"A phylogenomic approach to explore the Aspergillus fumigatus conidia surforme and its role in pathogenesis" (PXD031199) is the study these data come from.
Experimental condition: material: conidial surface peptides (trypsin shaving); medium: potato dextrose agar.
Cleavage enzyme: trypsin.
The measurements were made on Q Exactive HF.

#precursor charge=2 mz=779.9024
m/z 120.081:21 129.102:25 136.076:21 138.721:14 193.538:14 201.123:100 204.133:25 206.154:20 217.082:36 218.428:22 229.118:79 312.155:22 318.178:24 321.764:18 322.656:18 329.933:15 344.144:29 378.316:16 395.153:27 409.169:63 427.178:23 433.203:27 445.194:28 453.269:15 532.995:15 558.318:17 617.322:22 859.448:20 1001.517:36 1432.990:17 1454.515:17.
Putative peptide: DLDTIAAIEALDNGK (confidence 99%)
Mods: none
Elemental formula: C66H111N17O26
Theoretical neutral mass: 1557.7886 Da
Precursor error: +1.0 ppm
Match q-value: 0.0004
From protein: Aldehyde dehydrogenase (AFUA_7G01000, Q4WAE3)
Observed mass: 1557.790 Da
Marked peaks:
ion	m/z
y1-H2O	129.102
a2	201.123
y2	204.133
internal DT	217.082
b2	229.118
y3	318.178
b3	344.144
b4-H2O	427.178
y4	433.203
b4	445.194
y6	617.322
y8	859.448
y10	1001.517